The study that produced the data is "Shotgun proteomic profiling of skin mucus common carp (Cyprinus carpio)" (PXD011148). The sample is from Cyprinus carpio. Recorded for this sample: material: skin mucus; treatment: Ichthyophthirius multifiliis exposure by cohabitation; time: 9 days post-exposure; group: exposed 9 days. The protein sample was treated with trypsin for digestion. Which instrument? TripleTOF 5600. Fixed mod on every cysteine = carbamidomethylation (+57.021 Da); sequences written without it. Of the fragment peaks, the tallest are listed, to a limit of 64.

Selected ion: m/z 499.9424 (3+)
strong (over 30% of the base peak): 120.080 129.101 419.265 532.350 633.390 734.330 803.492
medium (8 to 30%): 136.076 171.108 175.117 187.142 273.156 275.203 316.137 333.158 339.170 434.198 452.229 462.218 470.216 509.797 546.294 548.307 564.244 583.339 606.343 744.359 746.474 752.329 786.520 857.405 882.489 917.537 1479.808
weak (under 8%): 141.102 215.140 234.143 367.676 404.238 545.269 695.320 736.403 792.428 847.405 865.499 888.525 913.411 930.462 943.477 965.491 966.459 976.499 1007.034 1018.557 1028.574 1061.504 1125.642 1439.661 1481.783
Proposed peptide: QGFFTNGLTLGSKK
Est. probability: 99%
Modifications: none
Calculated monoisotopic mass: 1496.7987 Da
Mass error: +4.4 ppm
Matched intensity: 64%
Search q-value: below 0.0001
Species: Cyprinus carpio
Order not shown by the fragments: Q1-F3, G11-S12
Peak identities: y6 at 633.390, y4 at 419.265, y5 at 532.350, immonium F at 120.080, y8 at 803.492, y1-H2O at 129.101, b7-H2O at 734.330, y9 at 917.537, b4-H2O at 462.218, int. GSK at 273.156, y7 at 746.474, b7 at 752.329, b5-NH3 at 564.244, int. LT-CO at 187.142, y10 2+ at 509.797, y2 at 275.203, b3 at 333.158, y11 2+ at 583.339, int. LT at 215.140, b6 at 695.320, b8-H2O at 847.405, b9 at 966.459